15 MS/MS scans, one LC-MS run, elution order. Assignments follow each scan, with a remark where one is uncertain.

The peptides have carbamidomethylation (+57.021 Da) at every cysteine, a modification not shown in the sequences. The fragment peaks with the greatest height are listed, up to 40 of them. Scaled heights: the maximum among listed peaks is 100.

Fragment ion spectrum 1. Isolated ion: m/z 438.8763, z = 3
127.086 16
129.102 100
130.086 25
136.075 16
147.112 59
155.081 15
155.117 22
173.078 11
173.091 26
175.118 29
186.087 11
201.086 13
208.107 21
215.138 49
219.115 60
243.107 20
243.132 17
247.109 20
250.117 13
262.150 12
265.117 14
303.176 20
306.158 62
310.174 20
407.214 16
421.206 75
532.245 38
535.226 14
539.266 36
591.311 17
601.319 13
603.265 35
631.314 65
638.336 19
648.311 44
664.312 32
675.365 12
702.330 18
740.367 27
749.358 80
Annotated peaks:
175.118: y1
262.150: y2
603.265: y5
702.330: y6
243.132: b2
539.266: y5-CH4SO
638.336: y6-CH4SO
215.138: a2
Ranking:
* LEGGQQVGM[+15.9949]HSR | highly likely

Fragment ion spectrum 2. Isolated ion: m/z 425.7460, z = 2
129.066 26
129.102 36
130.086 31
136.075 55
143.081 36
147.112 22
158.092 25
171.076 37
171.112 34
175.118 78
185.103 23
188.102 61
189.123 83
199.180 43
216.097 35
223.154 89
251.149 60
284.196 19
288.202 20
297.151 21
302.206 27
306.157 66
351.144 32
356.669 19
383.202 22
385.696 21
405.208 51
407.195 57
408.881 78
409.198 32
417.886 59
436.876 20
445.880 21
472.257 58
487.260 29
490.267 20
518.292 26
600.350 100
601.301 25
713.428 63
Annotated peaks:
175.118: y1
487.260: y4
600.350: y5
713.428: y6
251.149: b2
158.092: y1-NH3
383.202: y3-NH3
223.154: a2
Ranking:
* HLLSPQR | almost certain

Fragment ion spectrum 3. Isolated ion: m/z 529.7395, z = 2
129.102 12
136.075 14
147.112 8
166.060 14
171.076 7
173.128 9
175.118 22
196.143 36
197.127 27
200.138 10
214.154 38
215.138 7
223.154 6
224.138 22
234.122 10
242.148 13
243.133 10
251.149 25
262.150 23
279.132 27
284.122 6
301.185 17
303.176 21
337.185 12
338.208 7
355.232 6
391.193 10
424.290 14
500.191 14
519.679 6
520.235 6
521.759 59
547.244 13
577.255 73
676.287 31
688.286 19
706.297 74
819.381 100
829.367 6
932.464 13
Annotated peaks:
175.118: y1
303.176: y2
547.244: y4
676.287: y5
284.122: b3
Ranking:
* [-17.0265]-QATVEEDQR | highly likely

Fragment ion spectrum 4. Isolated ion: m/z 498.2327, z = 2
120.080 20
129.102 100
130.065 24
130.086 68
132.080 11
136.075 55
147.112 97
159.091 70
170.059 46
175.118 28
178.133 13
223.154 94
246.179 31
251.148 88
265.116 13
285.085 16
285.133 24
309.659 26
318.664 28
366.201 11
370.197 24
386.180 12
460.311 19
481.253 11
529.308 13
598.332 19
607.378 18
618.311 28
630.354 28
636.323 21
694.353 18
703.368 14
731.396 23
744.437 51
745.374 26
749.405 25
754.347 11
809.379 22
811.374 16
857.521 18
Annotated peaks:
175.118: y1
694.353: y6
809.379: y7
529.308: y5-CH4SO
630.354: y6-CH4SO
159.091: imm(W)
Ranking:
* WDTAM[+15.9949]TVR | highly likely
Further peaks fit a co-eluting peptide: HLHFTLVK/2 at m/z 497.79, with y1 147.112, y2 246.179, b2 251.148, y4 460.311, y5 607.378, b5 636.323, y6 744.437, b6 749.405, y7 857.521

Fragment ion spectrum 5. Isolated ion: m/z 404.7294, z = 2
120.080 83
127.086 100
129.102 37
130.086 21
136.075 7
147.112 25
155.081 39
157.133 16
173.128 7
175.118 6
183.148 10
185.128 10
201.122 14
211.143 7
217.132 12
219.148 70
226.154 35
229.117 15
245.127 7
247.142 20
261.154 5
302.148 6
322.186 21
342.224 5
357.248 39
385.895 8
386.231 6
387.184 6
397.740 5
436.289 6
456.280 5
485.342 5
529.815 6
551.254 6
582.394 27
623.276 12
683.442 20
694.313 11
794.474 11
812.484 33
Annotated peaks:
147.112: y1
261.154: y2
201.122: b2
129.102: y1-H2O
130.086: y1-NH3
173.128: a2
120.080: imm(F)
Ranking:
* LSSLFNK | highly likely
Further peaks fit a co-eluting peptide: GPFVETPKPIK/3 at m/z 404.90, with b2 155.081, b3 302.148, y3 357.248, y4 485.342, y5 582.394, y6 683.442, y7 812.484

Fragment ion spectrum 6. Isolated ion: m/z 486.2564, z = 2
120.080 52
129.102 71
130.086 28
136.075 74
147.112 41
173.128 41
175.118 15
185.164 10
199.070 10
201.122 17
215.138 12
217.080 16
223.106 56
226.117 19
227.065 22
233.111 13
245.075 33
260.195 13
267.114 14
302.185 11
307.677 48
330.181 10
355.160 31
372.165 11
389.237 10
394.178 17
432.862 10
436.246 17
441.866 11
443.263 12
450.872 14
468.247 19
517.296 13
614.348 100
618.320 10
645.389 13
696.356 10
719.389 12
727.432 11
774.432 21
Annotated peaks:
147.112: y1
260.195: y2
389.237: y3
517.296: y4
614.348: y5
307.677: y5++
727.432: y6
245.075: b2
129.102: y1-H2O
130.086: y1-NH3
227.065: b2-H2O
217.080: a2
355.160: int PQE
468.247: int LPQE
Ranking:
* EDLPQELK | almost certain

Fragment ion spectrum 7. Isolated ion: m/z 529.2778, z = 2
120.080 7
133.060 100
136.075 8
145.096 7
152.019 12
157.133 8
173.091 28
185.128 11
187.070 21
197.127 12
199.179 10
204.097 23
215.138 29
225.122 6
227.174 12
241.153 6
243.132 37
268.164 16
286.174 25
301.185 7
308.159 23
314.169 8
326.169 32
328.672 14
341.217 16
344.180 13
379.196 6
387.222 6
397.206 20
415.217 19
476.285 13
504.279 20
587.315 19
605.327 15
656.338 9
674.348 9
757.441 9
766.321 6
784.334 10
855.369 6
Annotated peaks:
301.185: y3
757.441: y7
Ranking:
* DGQELTLGPK | about even

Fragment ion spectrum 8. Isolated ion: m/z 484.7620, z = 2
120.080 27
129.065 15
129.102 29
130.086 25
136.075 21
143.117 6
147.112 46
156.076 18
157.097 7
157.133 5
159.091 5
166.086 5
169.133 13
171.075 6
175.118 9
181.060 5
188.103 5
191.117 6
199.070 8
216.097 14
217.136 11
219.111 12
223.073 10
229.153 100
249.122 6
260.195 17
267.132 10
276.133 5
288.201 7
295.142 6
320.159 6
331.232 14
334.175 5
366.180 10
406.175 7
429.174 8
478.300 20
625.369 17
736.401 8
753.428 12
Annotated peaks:
147.112: y1
260.195: y2
331.232: y3
478.300: y4
625.369: y5
753.428: y6
216.097: b2
129.102: y1-H2O
130.086: y1-NH3
736.401: y6-NH3
199.070: b2-NH3
188.103: a2
366.180: int FFA
120.080: imm(F)
Ranking:
* TNQFFAIK | almost certain

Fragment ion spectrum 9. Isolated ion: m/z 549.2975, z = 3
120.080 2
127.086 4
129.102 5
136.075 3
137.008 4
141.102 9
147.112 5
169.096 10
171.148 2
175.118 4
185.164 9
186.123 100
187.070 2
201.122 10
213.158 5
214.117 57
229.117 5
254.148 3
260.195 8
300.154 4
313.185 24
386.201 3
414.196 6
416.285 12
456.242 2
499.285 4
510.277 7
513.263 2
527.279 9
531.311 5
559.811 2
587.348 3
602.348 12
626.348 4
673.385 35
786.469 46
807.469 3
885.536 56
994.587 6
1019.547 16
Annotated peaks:
175.118: y1
807.469: y6
1019.547: y8
510.277: y8++
559.811: y9++
229.117: b2
201.122: a2
136.075: imm(Y)
Ranking:
* VEEGIVPDKEYVLR | highly likely
Further peaks fit a co-eluting peptide: NVVIAADGVLK/2 at m/z 549.83, with y1 147.112, b2 214.117, y2 260.195, b3 313.185, y4 416.285, y5 531.311, y6 602.348, y7 673.385, y8 786.469, y9 885.536

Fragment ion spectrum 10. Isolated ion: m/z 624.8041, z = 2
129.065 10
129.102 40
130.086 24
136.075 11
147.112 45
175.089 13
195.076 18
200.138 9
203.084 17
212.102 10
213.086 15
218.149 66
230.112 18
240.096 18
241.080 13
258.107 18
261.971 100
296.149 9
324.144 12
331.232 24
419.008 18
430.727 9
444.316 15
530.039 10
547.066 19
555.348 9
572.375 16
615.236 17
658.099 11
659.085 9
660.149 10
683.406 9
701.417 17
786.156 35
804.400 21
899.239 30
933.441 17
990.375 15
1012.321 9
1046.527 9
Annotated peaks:
804.400: y7
933.441: y8
1046.527: y9
203.084: b2
175.089: a2
Ranking:
* MALEGQMAELR | highly likely

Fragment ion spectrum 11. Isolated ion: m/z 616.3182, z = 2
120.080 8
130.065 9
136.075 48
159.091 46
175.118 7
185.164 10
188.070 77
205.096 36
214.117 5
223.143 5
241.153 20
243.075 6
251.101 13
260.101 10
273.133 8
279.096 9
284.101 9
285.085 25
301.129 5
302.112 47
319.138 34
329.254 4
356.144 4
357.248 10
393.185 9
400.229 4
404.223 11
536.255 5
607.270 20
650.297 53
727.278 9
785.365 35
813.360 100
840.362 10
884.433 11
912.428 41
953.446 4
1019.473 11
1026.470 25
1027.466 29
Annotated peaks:
175.118: y1
400.229: y3
1019.473: y8
185.164: a2
120.080: imm(F)
Ranking:
* VIDDEFLPQR | highly likely

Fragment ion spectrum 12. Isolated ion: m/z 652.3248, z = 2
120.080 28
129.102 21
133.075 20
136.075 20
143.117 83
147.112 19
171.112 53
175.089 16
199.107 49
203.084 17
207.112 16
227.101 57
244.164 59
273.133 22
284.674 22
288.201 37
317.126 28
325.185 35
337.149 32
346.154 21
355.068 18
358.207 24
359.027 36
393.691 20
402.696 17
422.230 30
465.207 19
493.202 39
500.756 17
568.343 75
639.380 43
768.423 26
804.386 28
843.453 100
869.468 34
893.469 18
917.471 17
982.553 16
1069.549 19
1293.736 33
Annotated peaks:
288.201: y2
843.453: y7
422.230: y7++
1069.549: y9
207.112: a2
120.080: imm(F)
Ranking:
* FSPEPTLEDIR | highly likely
Further peaks fit a co-eluting peptide: VAPEEHPTLLTEAPLNPK/3 at m/z 652.68, with y1 147.112, b2 171.112, y2 244.164, y3 358.207, y5 568.343, y6 639.380, y7 768.423, y8 869.468, y9 982.553, y12 1293.736

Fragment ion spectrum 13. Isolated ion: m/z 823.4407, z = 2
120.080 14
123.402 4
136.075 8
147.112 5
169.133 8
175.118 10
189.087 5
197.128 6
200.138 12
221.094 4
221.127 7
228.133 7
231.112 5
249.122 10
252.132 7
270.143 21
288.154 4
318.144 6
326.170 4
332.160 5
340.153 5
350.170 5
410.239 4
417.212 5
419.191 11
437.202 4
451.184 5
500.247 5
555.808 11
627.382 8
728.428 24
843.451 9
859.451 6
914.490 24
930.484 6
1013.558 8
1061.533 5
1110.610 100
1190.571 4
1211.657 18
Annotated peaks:
175.118: y1
627.382: y5
728.428: y6
843.451: y7
914.490: y8
1013.558: y9
1110.610: y10
555.808: y10++
1211.657: y11
288.154: b3
270.143: b3-H2O
417.212: b4-H2O
169.133: int PV-CO
189.087: int ST
197.128: int PV
221.127: int TF-CO
231.112: int TF-H2O
249.122: int TF
332.160: int TFT-H2O
350.170: int TFT
437.202: int STFT
120.080: imm(F)
Ranking:
* VSTFTPVADTPELLR | almost certain

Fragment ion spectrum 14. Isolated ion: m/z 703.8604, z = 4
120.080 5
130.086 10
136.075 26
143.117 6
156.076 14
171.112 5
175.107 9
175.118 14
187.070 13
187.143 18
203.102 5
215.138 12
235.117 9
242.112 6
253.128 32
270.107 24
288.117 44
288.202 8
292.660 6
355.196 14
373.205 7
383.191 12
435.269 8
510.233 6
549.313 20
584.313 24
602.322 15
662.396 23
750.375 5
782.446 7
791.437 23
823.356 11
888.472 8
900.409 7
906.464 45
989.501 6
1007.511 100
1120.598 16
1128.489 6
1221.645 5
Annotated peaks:
175.118: y1
584.313: y6
292.660: y6++
782.446: y8
888.472: y17++
510.233: b5
823.356: b8
Ranking:
* HGLSDPSEITPPIQAQDMIVVPSAPGR | highly likely
Further peaks fit a co-eluting peptide: ADTLTDEINFLR/2 at m/z 704.36, with b2 187.070, b3 288.117, y2 288.202, y3 435.269, y4 549.313, y5 662.396, y6 791.437, y7 906.464, y8 1007.511, y9 1120.598, y10 1221.645

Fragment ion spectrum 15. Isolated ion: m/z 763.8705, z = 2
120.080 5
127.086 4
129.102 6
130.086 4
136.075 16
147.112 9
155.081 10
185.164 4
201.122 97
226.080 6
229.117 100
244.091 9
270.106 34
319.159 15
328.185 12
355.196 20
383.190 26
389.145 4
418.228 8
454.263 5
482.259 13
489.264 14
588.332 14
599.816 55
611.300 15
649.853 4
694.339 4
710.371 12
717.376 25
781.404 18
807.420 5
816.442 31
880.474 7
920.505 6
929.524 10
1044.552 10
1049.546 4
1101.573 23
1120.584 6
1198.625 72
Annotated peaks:
147.112: y1
694.339: y6
807.420: y7
920.505: y8
1049.546: y9
1120.584: y10
244.091: b2
129.102: y1-H2O
130.086: y1-NH3
226.080: b2-H2O
389.145: b3-H2O
120.080: imm(F)
136.075: imm(Y)
Ranking:
* ENYAELLDDGFLK | highly likely
Further peaks fit a co-eluting peptide: DIVPGDIVEVAVGDK/2 at m/z 763.40, with b2 229.117, y3 319.159, b3 328.185, y4 418.228, b5 482.259, y5 489.264, y6 588.332, b7 710.371, y7 717.376, y8 816.442, y9 929.524, y10 1044.552, y11 1101.573, y12 1198.625

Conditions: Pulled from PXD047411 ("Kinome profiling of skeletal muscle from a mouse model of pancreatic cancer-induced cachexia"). Species: Mus musculus. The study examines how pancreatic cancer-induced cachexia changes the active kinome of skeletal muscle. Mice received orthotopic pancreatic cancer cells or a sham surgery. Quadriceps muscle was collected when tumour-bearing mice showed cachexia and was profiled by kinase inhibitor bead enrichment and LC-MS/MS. Experimental condition: strain: C57BL/6J; material: quadriceps muscle; extract: multiplexed kinase inhibitor bead enrichment. The digest was prepared with trypsin. The instrument in this experiment was Q Exactive HF; ions were fragmented by HCD.